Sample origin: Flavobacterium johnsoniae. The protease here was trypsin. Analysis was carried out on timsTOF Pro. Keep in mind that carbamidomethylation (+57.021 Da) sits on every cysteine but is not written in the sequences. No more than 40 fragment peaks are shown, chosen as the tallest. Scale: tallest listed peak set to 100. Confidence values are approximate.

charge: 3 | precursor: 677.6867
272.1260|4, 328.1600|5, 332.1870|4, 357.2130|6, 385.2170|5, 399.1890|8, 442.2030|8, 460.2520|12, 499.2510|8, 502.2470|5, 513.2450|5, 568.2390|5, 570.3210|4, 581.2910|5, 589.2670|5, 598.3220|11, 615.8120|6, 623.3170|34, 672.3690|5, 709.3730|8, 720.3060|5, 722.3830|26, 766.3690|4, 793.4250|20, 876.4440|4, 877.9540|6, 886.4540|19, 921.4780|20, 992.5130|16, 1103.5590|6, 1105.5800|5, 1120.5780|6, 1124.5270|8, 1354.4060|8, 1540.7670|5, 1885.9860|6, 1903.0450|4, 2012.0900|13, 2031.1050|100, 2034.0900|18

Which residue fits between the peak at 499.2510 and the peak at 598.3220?
Here the gap is 99.0710, a match for valine (V) with its residue mass of 99.0684.

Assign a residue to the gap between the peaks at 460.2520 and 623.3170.
They sit 163.0650 apart, and that matches tyrosine (Y) (residue mass 163.0633).

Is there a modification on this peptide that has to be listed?
Negative.

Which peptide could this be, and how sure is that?
GDVINVNAQQAQAVYQNAK
Conf.: fairly high
Close rivals: nothing close

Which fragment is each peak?
272.1260 [b3]; 328.1600 [int NVN]; 442.2030 [int NAQQ]; 460.2520 [y4]; 499.2510 [b5]; 570.3210 [a6]; 581.2910 [b6-NH3]; 598.3220 [b6]; 623.3170 [y5]; 722.3830 [y6]; 766.3690 [b8-NH3]; 793.4250 [y7]; 921.4780 [y8]; 992.5130 [y9]; 1103.5590 [y10-NH3]; 1120.5780 [y10]

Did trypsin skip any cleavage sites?
None were missed.

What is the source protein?
RND family efflux transporter, MFP subunit (SAMN05444388_101683, A0A1M5H362), residues 103 to 121.

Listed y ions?
y4, y5, y6, y7, y8, y9 and y10.

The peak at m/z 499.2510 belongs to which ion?
Assignment for m/z 499.2510: b5, i.e. the first 5 residues (GDVIN), charge 1+.